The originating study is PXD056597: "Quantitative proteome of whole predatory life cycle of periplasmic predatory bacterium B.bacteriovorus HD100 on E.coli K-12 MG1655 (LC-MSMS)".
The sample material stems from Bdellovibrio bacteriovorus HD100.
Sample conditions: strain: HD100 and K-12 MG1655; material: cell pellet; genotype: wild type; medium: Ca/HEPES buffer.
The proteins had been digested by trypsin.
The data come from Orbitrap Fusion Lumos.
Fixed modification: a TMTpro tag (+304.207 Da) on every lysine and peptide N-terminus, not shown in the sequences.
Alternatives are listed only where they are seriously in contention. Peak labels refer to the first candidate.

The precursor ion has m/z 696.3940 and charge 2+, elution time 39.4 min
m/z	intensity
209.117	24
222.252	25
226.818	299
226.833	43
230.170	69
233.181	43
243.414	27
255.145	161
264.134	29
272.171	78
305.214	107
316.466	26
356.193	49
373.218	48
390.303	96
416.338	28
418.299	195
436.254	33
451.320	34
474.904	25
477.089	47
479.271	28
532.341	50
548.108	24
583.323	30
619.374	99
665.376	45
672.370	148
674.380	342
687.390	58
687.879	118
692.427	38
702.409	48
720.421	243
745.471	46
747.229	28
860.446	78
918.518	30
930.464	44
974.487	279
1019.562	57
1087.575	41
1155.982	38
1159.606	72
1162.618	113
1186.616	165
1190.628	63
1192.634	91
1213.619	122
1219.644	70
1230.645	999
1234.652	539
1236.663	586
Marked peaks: y2 272.171 | y3 373.218 | y6 672.370 | y8 860.446 | y9 974.487 | b1 418.299 | b2 532.341 | b3 619.374 | b4 720.421 | b6 918.518 | b7 1019.562 | y2-NH3 255.145 | y3-NH3 356.193 | b4-H2O 702.409 | a1 390.303 | a4 692.427 | prec-H2O++ 687.390 | prec-NH3++ 687.879 | intact tag 305.214
ID: INSTPTTTPR
ID confidence: 0.99
Modified residues: only the fixed ones
Precursor mass error: -0.5 ppm
Explained intensity: 32%
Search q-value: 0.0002
Protein match: Fibronectin type-III domain-containing protein (Bd3028, Q6MIW7)
Location: 1473-1482
Order not shown by the fragments: P5-T6, P9-R10